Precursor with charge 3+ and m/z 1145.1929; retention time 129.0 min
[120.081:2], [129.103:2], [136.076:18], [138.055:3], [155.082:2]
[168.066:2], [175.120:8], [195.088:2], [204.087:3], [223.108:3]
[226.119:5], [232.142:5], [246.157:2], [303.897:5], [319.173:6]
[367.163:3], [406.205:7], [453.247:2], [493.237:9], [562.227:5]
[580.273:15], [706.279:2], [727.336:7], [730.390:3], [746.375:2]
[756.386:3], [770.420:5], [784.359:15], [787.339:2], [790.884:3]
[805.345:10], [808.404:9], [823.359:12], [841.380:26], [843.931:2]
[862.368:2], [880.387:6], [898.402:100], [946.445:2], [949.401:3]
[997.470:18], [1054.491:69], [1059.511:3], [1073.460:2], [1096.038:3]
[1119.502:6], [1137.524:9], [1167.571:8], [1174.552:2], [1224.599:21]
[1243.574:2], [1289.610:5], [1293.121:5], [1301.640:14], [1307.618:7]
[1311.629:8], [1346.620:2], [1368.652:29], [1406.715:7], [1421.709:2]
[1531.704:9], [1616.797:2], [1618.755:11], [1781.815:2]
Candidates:
#1 SSGYGGASGVGSGLGLGGGSSYSYGSGLGVGGGFSSSSGR (prob. 99%)
Mods: none; Formula: C143H217N43O56; Calculated monoisotopic mass: 3432.5454 Da; Matched intensity: 81%; Bonds covered: 23 of 39; Precursor neutral mass: 3432.557 Da
Annotated peaks:
175.120  y1
232.142  y2
319.173  y3
406.205  y4
493.237  y5
580.273  y6
727.336  y7
784.359  y8
841.380  y9
898.402  y10
997.470  y11
1054.491  y12
1167.571  y13
1224.599  y14
1311.629  y15
1368.652  y16
1531.704  y17
1618.755  y18
1781.815  y19
823.359  b10
880.387  b11
1137.524  b14
1307.618  b16
562.227  b7-H2O
706.279  b9-H2O
805.345  b10-H2O
862.368  b11-H2O
949.401  b12-H2O
1119.502  b14-H2O
1289.610  b16-H2O
120.081  imm(F)
136.076  imm(Y)

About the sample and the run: The sample material stems from Homo sapiens. Experimental condition: material: stimulated saliva; extract: LysC and trypsin digest; method: nano-LC C18 reversed phase, Q Exactive HF, top12 DDA HCD. Frag. method: HCD.